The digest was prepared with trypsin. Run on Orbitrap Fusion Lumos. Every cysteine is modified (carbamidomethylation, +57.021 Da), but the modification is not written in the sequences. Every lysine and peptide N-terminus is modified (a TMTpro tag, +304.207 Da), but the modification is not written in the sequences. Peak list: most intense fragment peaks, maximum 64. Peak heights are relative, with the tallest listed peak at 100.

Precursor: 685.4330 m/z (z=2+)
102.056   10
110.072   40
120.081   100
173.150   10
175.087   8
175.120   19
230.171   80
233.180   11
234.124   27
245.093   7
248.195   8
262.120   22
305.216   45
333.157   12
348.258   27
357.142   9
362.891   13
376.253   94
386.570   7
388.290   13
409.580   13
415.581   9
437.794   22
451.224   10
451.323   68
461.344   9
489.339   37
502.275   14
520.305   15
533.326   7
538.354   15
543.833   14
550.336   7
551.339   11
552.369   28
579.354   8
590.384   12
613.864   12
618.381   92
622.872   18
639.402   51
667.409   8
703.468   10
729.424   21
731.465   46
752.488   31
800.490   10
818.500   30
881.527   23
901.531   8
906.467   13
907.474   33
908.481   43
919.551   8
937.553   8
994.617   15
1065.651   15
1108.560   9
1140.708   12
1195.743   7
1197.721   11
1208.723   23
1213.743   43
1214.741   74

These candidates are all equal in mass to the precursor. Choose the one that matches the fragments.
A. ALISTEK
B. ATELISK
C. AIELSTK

C = AIELSTK. Matched b and y ions per candidate: 6 for A, 5 for B and 12 for C.

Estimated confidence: confident
Annotation:
376.253 → b1
618.381 → b3
451.323 → y1
639.402 → y3
731.465 → b4
305.216 → whole tag
489.339 → b2
752.488 → y4
818.500 → b5
552.369 → y2
348.258 → a1
881.527 → y5
994.617 → y6
590.384 → a3
102.056 → imm E
703.468 → a4
800.490 → b5-H2O
461.344 → a2
919.551 → b6
901.531 → b6-H2O